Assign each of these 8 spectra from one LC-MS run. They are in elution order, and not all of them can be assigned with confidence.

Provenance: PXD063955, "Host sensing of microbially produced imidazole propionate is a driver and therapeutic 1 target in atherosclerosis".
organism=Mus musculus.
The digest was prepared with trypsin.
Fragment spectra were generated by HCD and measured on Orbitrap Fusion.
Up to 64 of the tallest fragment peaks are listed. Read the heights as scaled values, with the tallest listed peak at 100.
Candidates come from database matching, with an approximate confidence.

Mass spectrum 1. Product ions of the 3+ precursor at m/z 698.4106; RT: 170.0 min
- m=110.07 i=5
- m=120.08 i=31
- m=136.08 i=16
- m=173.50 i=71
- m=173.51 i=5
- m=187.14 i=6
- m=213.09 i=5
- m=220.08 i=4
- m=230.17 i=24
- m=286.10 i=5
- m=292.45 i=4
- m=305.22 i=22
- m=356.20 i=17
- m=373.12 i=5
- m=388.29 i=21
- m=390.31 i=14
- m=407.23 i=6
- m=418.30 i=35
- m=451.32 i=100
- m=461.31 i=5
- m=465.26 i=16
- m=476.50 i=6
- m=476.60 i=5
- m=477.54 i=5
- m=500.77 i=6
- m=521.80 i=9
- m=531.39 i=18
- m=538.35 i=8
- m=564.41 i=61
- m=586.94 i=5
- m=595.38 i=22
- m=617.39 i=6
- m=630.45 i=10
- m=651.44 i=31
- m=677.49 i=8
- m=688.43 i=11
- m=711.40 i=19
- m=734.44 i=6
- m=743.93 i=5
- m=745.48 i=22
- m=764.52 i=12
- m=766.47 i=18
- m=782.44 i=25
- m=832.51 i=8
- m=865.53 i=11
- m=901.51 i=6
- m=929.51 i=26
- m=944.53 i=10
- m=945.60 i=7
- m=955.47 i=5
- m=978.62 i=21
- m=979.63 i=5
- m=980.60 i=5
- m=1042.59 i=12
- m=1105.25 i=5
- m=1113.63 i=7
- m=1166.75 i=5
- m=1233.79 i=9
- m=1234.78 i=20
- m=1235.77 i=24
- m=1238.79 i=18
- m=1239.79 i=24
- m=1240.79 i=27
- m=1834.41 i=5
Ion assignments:
y1	451.32
y2	564.41
imm. F	120.08
b5	929.51
b4	782.44
intact tag	305.22
b3	711.40
b3^2+	356.20
imm. Y	136.08
b5^2+	465.26
y4	764.52
b6	1042.59
b6^2+	521.80
y3	677.49
b7	1113.63
a5	901.51
y6	980.60
Candidate sequences:
1) K(+304.21)YDAFLASESLIK(+304.21) - fairly confident
2) (+304.21)-KYDAFLASESLIK(+304.21) - doubtful
The fragments leave the site open.
Modified residues: a TMTpro tag on K1 and a TMTpro tag on K13; Precursor error: +1.6 ppm; Backbone bonds with an ion: 9 of 12; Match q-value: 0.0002; Organism: Mus musculus; Observed mass: 2092.210 Da

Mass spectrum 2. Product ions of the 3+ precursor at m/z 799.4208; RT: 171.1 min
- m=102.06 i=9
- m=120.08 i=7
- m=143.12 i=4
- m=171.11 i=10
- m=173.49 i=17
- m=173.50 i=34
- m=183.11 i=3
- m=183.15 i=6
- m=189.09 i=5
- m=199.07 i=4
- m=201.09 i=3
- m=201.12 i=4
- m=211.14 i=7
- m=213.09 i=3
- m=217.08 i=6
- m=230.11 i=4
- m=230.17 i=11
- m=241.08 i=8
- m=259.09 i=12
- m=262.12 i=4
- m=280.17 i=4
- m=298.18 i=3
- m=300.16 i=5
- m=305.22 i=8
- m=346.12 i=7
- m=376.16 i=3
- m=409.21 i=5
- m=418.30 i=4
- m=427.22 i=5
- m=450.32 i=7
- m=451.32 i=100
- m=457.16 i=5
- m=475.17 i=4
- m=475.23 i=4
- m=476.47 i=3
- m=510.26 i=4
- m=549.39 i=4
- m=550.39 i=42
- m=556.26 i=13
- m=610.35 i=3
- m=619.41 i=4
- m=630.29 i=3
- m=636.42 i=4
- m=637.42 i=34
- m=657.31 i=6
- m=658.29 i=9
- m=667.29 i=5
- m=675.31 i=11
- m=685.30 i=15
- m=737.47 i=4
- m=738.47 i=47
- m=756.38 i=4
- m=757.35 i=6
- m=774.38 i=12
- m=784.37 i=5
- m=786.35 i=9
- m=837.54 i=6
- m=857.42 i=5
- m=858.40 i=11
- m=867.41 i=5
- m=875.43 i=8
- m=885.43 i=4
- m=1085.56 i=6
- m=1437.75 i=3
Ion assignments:
y1	451.32
y4	738.47
y2	550.39
y3	637.42
internal-PLSEEE	685.30
internal-PLSEE	556.26
b7	774.38
internal-EE	259.09
b8-NH3	858.40
b6	675.31
b2	171.11
b6-NH3	658.29
imm. E	102.06
intact tag	305.22
b8	875.43
internal-EE-H2O	241.08
internal-SEE	346.12
imm. F	120.08
internal-PL	211.14
y5	837.54
internal-SE	217.08
internal-PL-CO	183.15
b7-NH3	757.35
b10	1085.56
b8-H2O	857.42
internal-TS	189.09
internal-PLSE	427.22
b3	300.16
internal-VT	201.12
internal-SEEE	475.17
internal-FN	262.12
internal-SE-H2O	199.07
internal-VTP-H2O	280.17
a2	143.12
internal-FNNV	475.23
y3-H2O	619.41
internal-VT-H2O	183.11
internal-VTP	298.18
internal-AE	201.09
internal-FNN	376.16
Candidate sequences:
1) VAEFNNVTPLSEEEVTSVK(+304.21) - confident
Modified residues: a TMTpro tag on K19; Precursor error: -1.6 ppm; Backbone bonds with an ion: 11 of 18; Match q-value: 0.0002; Organism: Mus musculus; Observed mass: 2395.241 Da

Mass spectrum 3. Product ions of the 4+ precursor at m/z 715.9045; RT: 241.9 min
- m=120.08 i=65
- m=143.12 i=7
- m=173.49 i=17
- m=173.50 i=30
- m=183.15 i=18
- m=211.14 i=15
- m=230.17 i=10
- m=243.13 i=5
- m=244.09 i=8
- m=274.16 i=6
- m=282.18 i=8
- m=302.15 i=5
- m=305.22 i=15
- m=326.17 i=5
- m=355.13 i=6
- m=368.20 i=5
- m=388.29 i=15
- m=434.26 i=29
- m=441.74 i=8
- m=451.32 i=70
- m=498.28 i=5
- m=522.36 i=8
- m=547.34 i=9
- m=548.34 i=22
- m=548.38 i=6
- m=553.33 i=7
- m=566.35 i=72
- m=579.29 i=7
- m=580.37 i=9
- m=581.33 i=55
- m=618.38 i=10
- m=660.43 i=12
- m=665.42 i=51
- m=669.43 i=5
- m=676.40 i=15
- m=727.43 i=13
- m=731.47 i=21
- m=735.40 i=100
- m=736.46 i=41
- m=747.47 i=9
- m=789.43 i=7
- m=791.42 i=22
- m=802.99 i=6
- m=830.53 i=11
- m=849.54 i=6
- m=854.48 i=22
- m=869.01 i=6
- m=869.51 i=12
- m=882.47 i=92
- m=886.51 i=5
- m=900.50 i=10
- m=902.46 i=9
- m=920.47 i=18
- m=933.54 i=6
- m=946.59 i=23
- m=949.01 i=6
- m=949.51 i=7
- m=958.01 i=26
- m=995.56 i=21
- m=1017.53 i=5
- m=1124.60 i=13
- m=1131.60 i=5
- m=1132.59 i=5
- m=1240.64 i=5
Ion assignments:
b4	735.40
b5	882.47
y2	566.35
y1	451.32
imm. F	120.08
b2	581.33
y3	665.42
y4	736.46
b1	434.26
b11^2+	958.01
y6	946.59
a5	854.48
internal-N(+0.98)QK(+304.21)D	791.42
y2-H2O	548.34
b6	995.56
internal-PL-CO	183.15
internal-PL	211.14
internal-N(+0.98)QK(+304.21)	676.40
intact tag	305.22
b7	1124.60
y10^2+ isotope	869.51
b10^2+	900.50
y8^2+	747.47
internal-PLA	282.18
internal-N(+0.98)Q	244.09
b11-NH3^2+	949.51
a2	553.33
y10^2+	869.01
y9-NH3^2+	802.99
y11^2+	933.54
y5	849.54
b11-H2O^2+	949.01
internal-LE	243.13
internal-DPL	326.17
internal-FPG	302.15
Candidate sequences:
1) (+304.21)-EFPGFLEN(+0.98)QK(+304.21)DPLAVDK(+304.21) - tentative
2) (+304.21)-EFPGFLENQ(+0.98)K(+304.21)DPLAVDK(+304.21) - tentative
The fragments leave the site open.
Organism: Mus musculus; Observed mass: 2859.589 Da

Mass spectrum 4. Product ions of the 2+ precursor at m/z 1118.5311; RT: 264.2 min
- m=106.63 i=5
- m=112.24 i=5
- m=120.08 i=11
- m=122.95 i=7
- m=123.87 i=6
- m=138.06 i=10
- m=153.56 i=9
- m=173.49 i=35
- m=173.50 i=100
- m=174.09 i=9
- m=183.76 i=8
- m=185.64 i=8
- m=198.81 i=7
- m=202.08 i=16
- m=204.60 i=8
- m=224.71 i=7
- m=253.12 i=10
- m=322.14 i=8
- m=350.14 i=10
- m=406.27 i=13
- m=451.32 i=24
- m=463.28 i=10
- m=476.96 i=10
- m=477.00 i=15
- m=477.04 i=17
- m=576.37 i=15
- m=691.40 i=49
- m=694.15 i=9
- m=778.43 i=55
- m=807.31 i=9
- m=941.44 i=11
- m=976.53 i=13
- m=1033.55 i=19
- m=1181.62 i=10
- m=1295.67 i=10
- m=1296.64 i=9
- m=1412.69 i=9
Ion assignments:
b5	778.43
b4	691.40
b8	1033.55
b3	576.37
b7	976.53
b1	406.27
y9	941.44
imm. F	120.08
y2	253.12
b10	1295.67
b2	463.28
y3-NH3	350.14
Candidate sequences:
1) (+304.21)-TGLDSPTGFDSSDITANSF - confident
Modified residues: a TMTpro tag on the N-terminus; Precursor error: -1.2 ppm; Backbone bonds with an ion: 9 of 18; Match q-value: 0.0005; Organism: Mus musculus; Observed mass: 2235.048 Da

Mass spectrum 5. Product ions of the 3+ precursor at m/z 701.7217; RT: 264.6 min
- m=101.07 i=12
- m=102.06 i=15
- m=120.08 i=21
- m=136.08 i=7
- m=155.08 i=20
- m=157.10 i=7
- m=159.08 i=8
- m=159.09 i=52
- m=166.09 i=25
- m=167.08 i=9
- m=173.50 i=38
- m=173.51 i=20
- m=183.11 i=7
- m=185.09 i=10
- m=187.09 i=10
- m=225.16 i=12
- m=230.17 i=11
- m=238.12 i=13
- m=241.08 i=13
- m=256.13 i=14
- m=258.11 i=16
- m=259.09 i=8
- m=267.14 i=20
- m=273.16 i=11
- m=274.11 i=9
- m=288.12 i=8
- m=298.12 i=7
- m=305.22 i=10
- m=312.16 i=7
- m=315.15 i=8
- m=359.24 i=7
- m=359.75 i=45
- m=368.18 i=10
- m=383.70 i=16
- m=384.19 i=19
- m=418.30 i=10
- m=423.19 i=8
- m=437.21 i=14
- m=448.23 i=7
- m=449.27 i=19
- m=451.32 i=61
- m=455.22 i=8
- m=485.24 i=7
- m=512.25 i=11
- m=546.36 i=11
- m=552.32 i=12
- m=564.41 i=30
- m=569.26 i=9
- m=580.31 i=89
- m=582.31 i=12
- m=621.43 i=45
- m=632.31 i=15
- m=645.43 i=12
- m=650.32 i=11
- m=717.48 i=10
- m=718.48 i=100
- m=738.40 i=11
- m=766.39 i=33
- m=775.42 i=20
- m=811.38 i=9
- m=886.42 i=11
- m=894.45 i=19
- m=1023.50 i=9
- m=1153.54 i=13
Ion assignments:
y4	718.48
y1	451.32
y3	621.43
y4^2+	359.75
y2	564.41
internal-EGA	258.11
imm. E	102.06
b9	886.42
intact tag	305.22
b3	274.11
b6-H2O	569.26
internal-SAE	288.12
Candidate sequences:
1) SEGALELADVSAELPGLK(+304.21) - fairly confident
Modified residues: a TMTpro tag on K18; Precursor error: +0.1 ppm; Backbone bonds with an ion: 6 of 17; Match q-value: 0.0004; Organism: Mus musculus; Observed mass: 2102.143 Da

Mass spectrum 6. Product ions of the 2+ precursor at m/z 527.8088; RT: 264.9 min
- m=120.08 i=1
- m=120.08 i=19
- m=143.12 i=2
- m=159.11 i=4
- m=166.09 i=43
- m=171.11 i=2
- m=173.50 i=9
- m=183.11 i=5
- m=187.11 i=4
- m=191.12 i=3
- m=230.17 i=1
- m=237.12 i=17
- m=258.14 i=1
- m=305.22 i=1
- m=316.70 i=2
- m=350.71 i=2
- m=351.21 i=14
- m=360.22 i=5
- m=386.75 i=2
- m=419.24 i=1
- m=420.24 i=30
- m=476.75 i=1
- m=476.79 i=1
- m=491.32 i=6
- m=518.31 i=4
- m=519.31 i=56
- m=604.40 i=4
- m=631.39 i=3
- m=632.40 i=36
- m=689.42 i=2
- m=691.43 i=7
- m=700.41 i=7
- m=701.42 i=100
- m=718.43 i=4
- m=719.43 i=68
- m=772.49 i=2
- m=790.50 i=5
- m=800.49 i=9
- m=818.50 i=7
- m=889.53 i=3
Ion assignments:
b4-H2O	701.42
b4	719.43
b2	519.31
y1	166.09
b3	632.40
b1	420.24
imm. F	120.08
y2	237.12
b5-H2O	800.49
a4	691.43
b5	818.50
a2	491.32
a5	790.50
internal-SV-CO	159.11
internal-SV	187.11
a3	604.40
b6	889.53
internal-VA	171.11
internal-VA-CO	143.12
intact tag	305.22
internal-SVA	258.14
Candidate sequences:
1) (+304.21)-DVLSVAF - confident
Modified residues: a TMTpro tag on the N-terminus; Precursor error: -0.1 ppm; Backbone bonds with an ion: 6 of 6; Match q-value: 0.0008; Organism: Mus musculus; Observed mass: 1053.603 Da

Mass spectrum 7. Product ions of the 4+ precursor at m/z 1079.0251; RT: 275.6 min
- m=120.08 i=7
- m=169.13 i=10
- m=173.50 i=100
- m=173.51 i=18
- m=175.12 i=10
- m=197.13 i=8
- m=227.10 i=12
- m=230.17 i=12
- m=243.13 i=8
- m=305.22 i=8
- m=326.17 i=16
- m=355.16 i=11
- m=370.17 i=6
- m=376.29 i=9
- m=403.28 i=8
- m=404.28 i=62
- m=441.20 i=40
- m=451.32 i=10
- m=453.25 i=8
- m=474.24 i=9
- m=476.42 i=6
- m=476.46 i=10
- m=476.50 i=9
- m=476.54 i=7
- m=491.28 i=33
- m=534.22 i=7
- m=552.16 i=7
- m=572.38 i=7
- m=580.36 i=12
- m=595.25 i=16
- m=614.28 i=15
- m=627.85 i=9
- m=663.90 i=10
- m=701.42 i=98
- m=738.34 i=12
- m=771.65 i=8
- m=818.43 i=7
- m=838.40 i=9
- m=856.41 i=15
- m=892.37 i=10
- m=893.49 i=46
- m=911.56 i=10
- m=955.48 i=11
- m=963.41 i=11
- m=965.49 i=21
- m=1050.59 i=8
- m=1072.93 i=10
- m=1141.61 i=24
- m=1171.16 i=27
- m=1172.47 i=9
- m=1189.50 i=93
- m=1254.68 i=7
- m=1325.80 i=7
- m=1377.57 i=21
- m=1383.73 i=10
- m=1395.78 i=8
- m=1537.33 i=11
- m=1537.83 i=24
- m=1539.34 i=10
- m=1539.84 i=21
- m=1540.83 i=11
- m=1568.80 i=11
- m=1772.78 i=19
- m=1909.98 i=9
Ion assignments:
b4	701.42
y10	1189.50
b1	404.28
internal-PLDD	441.20
b8	1141.61
y12	1377.57
y16	1772.78
internal-PLD	326.17
y10^2+	595.25
y8	963.41
y1	175.12
y7	892.37
b6	911.56
b10	1383.73
a1	376.29
y10-NH3	1172.47
internal-PVAQG	453.25
intact tag	305.22
y4	534.22
b9	1254.68
b3	572.38
Candidate sequences:
1) (+304.21)-VPAEPLDDLEGQP(+15.99)EQTGTLEVPVAQGMPEATEQDEDR with an M+2 precursor - fairly confident
Modified residues: a TMTpro tag on the N-terminus and oxidation on P13; Backbone bonds with an ion: 14 of 36; Organism: Mus musculus; Observed mass: 4312.071 Da (M+2 peak)

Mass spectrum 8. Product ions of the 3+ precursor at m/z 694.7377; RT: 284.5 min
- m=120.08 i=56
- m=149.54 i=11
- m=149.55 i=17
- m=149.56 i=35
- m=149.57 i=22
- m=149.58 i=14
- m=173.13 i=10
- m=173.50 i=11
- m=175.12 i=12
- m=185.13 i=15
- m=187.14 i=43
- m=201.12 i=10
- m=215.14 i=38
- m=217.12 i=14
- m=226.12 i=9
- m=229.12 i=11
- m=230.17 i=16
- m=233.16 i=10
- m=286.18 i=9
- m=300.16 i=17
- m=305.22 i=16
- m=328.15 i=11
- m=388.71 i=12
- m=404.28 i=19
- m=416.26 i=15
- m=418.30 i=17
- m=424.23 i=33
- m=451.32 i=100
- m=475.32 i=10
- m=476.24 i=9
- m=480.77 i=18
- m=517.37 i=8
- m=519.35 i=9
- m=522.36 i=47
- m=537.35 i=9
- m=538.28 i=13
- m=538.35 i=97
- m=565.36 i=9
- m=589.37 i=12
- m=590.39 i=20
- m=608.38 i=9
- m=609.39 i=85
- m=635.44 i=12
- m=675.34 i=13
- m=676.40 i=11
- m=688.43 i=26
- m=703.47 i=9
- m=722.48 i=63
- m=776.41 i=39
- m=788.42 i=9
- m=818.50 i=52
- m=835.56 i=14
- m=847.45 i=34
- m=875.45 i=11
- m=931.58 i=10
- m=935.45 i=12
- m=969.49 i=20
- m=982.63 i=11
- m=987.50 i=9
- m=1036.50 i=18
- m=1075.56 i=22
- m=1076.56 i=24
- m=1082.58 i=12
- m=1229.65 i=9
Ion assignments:
y1	451.32
y2	538.35
y3	609.39
y4	722.48
imm. F	120.08
a2	187.14
b2	215.14
b10-H2O	969.49
intact tag	305.22
internal-LA	185.13
y5	835.56
internal-PETSLF	675.34
b11-H2O	1082.58
internal-PET	328.15
y6	982.63
internal-SL-CO	173.13
internal-SL	201.12
b10	987.50
b12-H2O	1229.65
b3	286.18
Candidate sequences:
1) TLASLSPETSLFIIASK(+304.21) - confident
Modified residues: a TMTpro tag on K17; Precursor error: -1.5 ppm; Backbone bonds with an ion: 9 of 16; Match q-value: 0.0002; Observed mass: 2081.191 Da